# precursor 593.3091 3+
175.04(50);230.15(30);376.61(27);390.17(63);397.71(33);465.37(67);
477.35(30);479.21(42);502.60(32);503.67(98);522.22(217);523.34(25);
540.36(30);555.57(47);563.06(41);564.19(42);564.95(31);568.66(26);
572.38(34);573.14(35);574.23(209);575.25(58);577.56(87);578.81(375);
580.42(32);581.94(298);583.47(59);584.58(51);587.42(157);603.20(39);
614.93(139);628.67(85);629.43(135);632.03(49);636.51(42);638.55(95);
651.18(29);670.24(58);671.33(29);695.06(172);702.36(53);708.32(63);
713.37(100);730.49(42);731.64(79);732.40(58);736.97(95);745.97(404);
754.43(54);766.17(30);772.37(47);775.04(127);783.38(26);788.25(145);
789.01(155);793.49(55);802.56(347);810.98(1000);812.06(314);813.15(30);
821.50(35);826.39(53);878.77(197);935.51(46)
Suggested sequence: (tmt)-C(cam)LAPTYLGEFSLR plus a sodium ion in place of a proton (+21.982 Da), site not determined, probable, 90%
Source protein: Deoxyhypusine synthase (DHPS, P49366); Protein positions: 142-154; Neutral mass: 1776.905 Da
What each peak is: 745.97: b11(2+) | 802.56: b12(2+) | 522.22: y4 | 574.23: b3 | 695.06: y12(2+) | 587.42: precursor-18(3+) | 713.37: y6-17 | 503.67: y8(2+) | 638.55: y11(2+) | 736.97: b11-18(2+) | 628.67: b9(2+) | 390.17: b1 | 575.25: b3 13C | 754.43: b5-18 | 175.04: y1 | 772.37: b5 | 935.51: b6 | 523.34: y4 13C

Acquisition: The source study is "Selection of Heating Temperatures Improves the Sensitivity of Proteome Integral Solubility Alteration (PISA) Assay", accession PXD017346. In terms of species, the sample is from Homo sapiens. Proteins were digested with trypsin. For these measurements the instrument was Orbitrap Fusion and fragmentation was done by CID. Fragment m/z values are accurate only to about 0.5.